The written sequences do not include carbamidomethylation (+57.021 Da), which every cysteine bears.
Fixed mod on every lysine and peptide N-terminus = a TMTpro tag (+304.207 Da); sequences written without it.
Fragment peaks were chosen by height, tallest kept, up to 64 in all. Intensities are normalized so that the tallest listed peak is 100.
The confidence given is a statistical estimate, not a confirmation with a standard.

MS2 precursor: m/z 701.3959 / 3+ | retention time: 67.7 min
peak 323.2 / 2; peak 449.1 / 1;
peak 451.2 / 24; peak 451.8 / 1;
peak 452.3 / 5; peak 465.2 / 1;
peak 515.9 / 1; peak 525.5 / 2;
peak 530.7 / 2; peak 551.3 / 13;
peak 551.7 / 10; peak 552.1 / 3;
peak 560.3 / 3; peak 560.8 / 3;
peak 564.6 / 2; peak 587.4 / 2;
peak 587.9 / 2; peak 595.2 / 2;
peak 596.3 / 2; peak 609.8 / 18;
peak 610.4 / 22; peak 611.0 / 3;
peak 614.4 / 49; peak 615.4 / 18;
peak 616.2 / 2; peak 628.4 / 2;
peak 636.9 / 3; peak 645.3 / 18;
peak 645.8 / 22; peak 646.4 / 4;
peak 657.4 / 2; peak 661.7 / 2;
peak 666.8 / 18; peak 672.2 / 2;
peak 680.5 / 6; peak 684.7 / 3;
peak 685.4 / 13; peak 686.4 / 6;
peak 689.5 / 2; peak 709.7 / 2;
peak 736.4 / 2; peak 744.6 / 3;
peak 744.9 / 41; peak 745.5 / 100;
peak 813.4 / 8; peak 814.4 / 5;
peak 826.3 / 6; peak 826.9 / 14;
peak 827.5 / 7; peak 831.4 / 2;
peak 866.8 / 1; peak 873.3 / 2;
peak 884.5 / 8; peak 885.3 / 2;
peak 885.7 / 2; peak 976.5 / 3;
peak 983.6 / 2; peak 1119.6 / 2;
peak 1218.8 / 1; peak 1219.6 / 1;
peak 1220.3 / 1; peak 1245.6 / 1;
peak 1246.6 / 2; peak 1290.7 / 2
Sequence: GIDAGASATAVAQAYK
Match probability: 0.99
Other possibilities: none
Modified residues: only the fixed ones | Calculated mass: 2101.1665 Da | Precursor mass error: -0.3 ppm | Intensity explained: 46% | Cleavages seen: 6 of 15 | Protein: VanW family protein (KY5_5233, A0A291QEW3) | Protein positions: 574-589 | Taxon: Streptomyces formicae | Order not fixed by the main ion series: G1-A10
Annotation:
451.2 y1
551.3 b10-H2O++
560.3 b10++
609.8 b11++
614.4 y2
615.4 y2 iso1
645.8 b12++
685.4 y3
686.4 y3 iso1
744.9 b14++
813.4 y4
826.9 b15++
884.5 y5
1119.6 b10

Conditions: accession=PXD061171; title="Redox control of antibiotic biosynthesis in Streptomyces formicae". The origin of the sample is Streptomyces formicae. Sample details: material: whole-cell biomass; medium: SFM agar; time: 5 days growth. Digested with trypsin. For these measurements the instrument was Orbitrap Eclipse and fragmentation was done by CID. The fragment scans are low resolution (about ±0.5 m/z).